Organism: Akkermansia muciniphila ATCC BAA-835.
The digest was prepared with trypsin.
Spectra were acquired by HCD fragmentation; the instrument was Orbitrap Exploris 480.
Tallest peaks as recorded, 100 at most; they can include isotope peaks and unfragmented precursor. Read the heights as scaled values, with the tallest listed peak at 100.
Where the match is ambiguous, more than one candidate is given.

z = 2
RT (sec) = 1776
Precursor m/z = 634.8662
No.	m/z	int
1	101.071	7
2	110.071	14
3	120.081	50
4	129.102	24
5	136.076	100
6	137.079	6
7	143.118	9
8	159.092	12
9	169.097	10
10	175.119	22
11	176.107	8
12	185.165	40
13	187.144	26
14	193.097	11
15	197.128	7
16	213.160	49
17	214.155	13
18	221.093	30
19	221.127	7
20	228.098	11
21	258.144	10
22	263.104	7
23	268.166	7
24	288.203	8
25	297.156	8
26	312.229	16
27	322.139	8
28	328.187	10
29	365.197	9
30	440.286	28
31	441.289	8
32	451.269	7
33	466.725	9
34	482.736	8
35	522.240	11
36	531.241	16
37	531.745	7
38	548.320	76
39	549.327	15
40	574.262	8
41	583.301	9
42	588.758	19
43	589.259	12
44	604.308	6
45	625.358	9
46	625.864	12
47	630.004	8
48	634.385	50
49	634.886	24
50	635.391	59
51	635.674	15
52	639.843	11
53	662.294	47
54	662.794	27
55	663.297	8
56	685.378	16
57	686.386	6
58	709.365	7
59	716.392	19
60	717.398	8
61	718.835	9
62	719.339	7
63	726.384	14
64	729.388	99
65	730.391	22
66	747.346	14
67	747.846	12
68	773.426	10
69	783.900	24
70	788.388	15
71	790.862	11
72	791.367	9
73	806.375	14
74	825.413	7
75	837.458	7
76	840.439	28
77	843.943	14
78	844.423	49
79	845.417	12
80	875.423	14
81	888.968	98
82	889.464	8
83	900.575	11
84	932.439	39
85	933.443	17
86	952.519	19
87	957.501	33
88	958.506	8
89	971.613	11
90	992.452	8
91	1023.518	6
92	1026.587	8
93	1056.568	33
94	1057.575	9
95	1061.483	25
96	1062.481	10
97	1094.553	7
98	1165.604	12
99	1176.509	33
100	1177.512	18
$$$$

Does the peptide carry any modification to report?
No, there is none to report.

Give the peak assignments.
[(729.388, "y7"), (844.423, "y8"), (213.160, "b2"), (185.165, "a2"), (957.501, "y9"), (1056.568, "y10"), (730.391, "y7 M+1"), (175.119, "y1"), (312.229, "b3"), (625.864, "parent-H2O++"), (328.187, "internal VLD"), (1057.575, "y10 M+1"), (365.197, "y7++"), (288.203, "y2"), (958.506, "y9 M+1")]

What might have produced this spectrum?
LVVLDPSAEGLR
Chance of being right: 0.99
Runners-up: none
Likely also present: FTSARQDWPAVIAAADKYRENK [z=4] - y5 709.365, b7 806.375, y6 837.458, b8 992.452, y8 1023.518, y9 1094.553